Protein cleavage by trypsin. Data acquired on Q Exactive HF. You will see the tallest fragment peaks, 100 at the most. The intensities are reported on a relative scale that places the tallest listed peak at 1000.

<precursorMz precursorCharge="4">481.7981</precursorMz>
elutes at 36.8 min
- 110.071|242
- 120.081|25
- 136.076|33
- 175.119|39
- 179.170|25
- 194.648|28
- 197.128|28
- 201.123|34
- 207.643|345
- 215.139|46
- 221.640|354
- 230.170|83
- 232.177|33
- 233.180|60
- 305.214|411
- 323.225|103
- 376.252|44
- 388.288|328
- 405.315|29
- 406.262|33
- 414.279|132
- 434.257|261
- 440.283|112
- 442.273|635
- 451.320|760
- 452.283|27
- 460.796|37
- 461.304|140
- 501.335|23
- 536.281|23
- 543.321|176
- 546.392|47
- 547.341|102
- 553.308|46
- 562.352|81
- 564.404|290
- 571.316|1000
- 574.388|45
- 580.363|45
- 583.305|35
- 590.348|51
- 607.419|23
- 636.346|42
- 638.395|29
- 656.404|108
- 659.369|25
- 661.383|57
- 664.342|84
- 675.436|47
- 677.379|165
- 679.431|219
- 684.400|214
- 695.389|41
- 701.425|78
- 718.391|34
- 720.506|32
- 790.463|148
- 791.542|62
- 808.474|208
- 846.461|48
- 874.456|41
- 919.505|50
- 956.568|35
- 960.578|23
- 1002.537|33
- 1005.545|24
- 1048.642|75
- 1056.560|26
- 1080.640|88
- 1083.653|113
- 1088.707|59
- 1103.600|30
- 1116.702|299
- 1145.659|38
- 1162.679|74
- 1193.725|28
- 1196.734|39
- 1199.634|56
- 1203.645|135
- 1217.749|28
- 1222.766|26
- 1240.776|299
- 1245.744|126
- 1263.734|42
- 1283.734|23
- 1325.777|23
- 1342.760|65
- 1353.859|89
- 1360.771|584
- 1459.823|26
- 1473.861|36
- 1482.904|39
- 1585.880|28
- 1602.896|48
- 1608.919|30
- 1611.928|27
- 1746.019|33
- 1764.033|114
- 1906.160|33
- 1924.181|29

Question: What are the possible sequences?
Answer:
1) (tmtpro)-HELK(tmtpro)EDIK(tmtpro), 99%

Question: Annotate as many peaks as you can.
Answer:
110.071  immonium H
221.640  b1(2+)
305.214  cleaved tag
414.279  a1
442.273  b1
451.320  y1
543.321  a2
546.392  y2-18
553.308  b2-18
562.352  K(tmtpro)E internal
564.404  y2
571.316  b2
656.404  a3
659.369  K(tmtpro)ED-18 internal
675.436  ELK(tmtpro) internal
677.379  K(tmtpro)ED internal
679.431  y3
684.400  b3
790.463  y4-18
808.474  y4
1088.707  a4
1116.702  b4
1217.749  a5
1222.766  y5-18
1240.776  y5
1245.744  b5
1342.760  b6-18
1353.859  y6
1360.771  b6
1473.861  b7
1482.904  y7
1924.181  precursor

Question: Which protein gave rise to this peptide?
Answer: Voltage-gated delayed rectifier potassium channel KCNH1 (Kcnh1, Q63472), residues 904 to 911.

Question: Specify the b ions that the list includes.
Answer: b1, b2, b3, b4, b5, b6 and b7.

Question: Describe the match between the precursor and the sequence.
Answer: Theoretical m/z = 481.7976, thus error = +1.1 ppm.

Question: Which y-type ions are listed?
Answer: y1, y2, y3, y4, y5, y6 and y7.